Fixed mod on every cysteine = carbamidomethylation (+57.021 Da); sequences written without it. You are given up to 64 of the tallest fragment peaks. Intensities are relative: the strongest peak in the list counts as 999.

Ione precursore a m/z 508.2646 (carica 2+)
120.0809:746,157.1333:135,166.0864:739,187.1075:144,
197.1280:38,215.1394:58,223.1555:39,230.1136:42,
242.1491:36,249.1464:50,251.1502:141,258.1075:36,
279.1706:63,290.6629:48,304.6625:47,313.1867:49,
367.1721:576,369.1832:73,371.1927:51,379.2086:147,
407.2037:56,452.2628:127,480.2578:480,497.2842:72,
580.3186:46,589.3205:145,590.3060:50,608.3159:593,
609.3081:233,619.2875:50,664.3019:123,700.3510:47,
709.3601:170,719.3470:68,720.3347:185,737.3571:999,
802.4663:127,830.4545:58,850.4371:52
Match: TQHLQELF
Conf.: confident, 99%
PTMs: none | Formula: C46H70N12O14 | Bond coverage: 6 of 7 | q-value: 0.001 | Residues whose order the peaks leave open: T1-Q2
Annotated peaks: y1+ = 166.09, y2+ = 279.17, b2+ = 230.11, b3+ = 367.17, b4+ = 480.26, b5+ = 608.32, b5++ = 304.66, b6+ = 737.36, b6++ = 369.18, b7+ = 850.44, b5-H2O+ = 590.31, b6-H2O+ = 719.35, b6-NH3+ = 720.33, a4+ = 452.26, a5+ = 580.32, a6+ = 709.36, int(HL-CO) = 223.16, int(LQ) = 242.15, int(HL) = 251.15, int(QE) = 258.11, int(LQE) = 371.19, int(QHL) = 379.21, F immonium = 120.08

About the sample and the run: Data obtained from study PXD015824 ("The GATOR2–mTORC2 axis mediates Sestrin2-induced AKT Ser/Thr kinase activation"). Organism: Homo sapiens. Experimental condition: strain: HepG2; material: cell lysate; extract: anti-Flag pull-down; time: 24 h after adenovirus. Protein cleavage by trypsin. Instrument: Orbitrap Fusion (fragmentation by HCD).